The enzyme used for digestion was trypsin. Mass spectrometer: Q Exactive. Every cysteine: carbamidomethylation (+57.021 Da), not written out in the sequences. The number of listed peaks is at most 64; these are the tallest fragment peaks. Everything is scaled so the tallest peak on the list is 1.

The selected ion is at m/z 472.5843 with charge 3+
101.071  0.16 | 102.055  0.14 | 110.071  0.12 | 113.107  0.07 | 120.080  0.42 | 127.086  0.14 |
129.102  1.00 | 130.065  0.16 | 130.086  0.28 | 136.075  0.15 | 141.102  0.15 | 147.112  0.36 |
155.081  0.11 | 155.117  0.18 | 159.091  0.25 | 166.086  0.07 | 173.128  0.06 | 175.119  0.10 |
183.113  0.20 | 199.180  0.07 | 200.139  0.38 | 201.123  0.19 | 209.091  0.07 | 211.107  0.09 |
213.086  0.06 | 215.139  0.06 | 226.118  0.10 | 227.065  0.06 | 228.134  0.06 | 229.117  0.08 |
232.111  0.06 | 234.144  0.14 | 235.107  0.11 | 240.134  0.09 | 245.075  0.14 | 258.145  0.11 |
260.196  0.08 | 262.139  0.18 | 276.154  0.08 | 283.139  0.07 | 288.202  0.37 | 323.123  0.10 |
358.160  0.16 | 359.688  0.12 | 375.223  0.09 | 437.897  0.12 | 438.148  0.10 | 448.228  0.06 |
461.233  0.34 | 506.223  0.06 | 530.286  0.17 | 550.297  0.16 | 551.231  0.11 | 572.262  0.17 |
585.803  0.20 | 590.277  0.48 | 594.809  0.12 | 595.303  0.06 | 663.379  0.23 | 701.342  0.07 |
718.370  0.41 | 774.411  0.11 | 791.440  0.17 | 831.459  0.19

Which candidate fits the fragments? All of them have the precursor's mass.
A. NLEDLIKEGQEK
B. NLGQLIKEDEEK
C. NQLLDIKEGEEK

Option: A; peptide: NLEDLIKEGQEK.

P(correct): 99%
Fragment ions:
  147.112 y_1
  276.154 y_2
  461.233 y_4
  590.277 y_5
  718.370 y_6
  359.688 y_6++
  831.459 y_7
  530.286 y_9++
  594.809 y_10++
  228.134 b_2
  129.102 y_1-H2O
  130.086 y_1-NH3
  258.145 y_2-H2O
  572.262 y_5-H2O
  701.342 y_6-NH3
  585.803 y_10-H2O++
  211.107 b_2-NH3
  200.139 a_2
  358.160 internal-LED
  101.071 Q immonium
  102.055 E immonium